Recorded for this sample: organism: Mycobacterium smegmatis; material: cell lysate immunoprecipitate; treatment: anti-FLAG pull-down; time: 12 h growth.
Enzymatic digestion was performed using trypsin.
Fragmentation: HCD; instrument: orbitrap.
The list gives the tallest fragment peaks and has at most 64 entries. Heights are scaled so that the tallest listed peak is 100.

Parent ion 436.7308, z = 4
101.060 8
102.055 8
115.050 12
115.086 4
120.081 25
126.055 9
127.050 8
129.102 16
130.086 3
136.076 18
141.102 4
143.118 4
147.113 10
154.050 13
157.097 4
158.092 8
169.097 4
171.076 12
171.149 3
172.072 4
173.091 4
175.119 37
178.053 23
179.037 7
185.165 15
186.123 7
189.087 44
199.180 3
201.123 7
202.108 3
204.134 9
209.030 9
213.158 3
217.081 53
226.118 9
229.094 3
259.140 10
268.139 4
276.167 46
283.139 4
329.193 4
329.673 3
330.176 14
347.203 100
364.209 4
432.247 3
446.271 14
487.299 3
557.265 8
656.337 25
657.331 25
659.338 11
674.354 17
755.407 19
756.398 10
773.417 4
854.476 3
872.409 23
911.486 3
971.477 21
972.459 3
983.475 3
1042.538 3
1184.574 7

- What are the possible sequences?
    SEVGDRVEVVGGNVATR: near certain

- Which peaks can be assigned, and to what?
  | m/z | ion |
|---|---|
| 102.055 | imm E |
| 115.050 | internal GG |
| 129.102 | internal VG-CO |
| 157.097 | internal VG |
| 158.092 | y1-NH3 |
| 172.072 | internal GN |
| 173.091 | internal AT |
| 175.119 | y1 |
| 189.087 | a2 |
| 217.081 | b2 |
| 229.094 | internal GGN |
| 259.140 | y2-NH3 |
| 276.167 | y2 |
| 329.193 | y3-H2O |
| 330.176 | y3-NH3 |
| 347.203 | y3 |
| 446.271 | y4 |
| 657.331 | y7-NH3 |
| 674.354 | y7 |
| 755.407 | y8-H2O |
| 756.398 | y8-NH3 |
| 773.417 | y8 |
| 854.476 | y9-H2O |
| 872.409 | b8 |
| 971.477 | b9 |

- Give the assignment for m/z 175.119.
  m/z 175.119: y1, the last residue (R), charge 1+.

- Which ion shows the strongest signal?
  mz=347.203; ion=y3; description=the last 3 residues (ATR), charge 1+